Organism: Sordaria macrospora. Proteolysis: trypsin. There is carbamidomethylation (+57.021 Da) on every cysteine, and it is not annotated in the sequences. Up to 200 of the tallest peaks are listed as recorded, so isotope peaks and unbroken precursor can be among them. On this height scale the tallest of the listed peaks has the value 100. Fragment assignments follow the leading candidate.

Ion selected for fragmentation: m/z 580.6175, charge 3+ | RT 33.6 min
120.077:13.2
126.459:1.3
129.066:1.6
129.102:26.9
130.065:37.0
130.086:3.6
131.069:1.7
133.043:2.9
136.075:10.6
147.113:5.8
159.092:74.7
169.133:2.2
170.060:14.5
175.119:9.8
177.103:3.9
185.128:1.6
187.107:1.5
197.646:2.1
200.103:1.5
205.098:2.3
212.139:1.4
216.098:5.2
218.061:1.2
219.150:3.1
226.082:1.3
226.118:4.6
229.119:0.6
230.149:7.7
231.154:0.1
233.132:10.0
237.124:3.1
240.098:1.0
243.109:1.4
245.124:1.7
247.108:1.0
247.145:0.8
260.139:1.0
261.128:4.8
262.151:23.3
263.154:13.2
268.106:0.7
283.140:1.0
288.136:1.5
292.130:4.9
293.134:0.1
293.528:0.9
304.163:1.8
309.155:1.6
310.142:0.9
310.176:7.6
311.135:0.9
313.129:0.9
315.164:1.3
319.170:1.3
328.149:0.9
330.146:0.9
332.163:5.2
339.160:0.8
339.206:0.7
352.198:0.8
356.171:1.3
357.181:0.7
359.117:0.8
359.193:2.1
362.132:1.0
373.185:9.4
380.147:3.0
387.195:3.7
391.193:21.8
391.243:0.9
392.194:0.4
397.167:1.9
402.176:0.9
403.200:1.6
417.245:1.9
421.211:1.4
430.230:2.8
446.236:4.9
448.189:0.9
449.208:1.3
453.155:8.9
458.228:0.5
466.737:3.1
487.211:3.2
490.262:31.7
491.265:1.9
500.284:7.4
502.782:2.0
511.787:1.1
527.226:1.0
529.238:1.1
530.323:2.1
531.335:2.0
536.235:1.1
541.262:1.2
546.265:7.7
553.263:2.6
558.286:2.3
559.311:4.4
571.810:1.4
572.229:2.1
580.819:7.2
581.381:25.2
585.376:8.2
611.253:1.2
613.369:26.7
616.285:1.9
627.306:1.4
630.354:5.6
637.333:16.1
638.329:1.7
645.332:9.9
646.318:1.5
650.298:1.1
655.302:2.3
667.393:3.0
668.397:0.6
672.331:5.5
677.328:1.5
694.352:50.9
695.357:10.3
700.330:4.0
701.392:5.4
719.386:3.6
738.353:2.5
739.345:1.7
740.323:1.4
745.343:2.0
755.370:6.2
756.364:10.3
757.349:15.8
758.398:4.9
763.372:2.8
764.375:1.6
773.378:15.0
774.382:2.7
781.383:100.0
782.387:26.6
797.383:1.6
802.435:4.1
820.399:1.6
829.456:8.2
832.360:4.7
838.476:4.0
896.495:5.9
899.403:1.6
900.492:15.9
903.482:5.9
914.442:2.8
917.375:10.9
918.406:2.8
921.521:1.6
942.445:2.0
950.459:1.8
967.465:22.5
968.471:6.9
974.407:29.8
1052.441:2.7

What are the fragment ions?
175.119 (y1) | 262.151 (y2) | 391.193 (y3) | 490.262 (y4) | 637.333 (y5) | 319.170 (y5²⁺) | 694.352 (y6) | 781.383 (y7) | 967.465 (y8) | 230.149 (b2) | 359.193 (b3) | 430.230 (b4) | 558.286 (b5) | 672.331 (b6) | 773.378 (b7) | 387.195 (b7²⁺) | 245.124 (y2-NH3) | 373.185 (y3-H2O) | 237.124 (y4-NH3²⁺) | 677.328 (y6-NH3) | 763.372 (y7-H2O) | 212.139 (b2-H2O) | 541.262 (b5-NH3) | 655.302 (b6-NH3) | 755.370 (b7-H2O) | 177.103 (internal GF-CO) | 200.103 (internal AQ) | 205.098 (internal GF) | 216.098 (internal NT) | 219.150 (internal FV-CO) | 229.119 (internal VE) | 243.109 (internal QN) | 247.145 (internal FV) | 260.139 (internal TW-CO) | 288.136 (internal TW) | 292.130 (internal SGF) | 304.163 (internal GFV) | 402.176 (internal NTW) | 159.092 (immonium W) | 231.154 (b2 iso1) | 293.134 (internal SGF iso1) | 392.194 (y3 iso1) | 491.265 (y4 iso1) | 695.357 (y6 iso1) | 764.375 (y7-H2O iso1) | 774.382 (b7 iso1) | 782.387 (y7 iso1) | 968.471 (y8 iso1)

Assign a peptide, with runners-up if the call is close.
1. TKEAQNTWSGFVESR 99%
Probably mixed in: M(ox)IAALVGEANR/2 at m/z 580.81, with 261.128 (b2) | 332.163 (b3) | 403.200 (b4) | 546.265 (y5) | 645.332 (y6) | 829.456 (y8) | 900.492 (y9)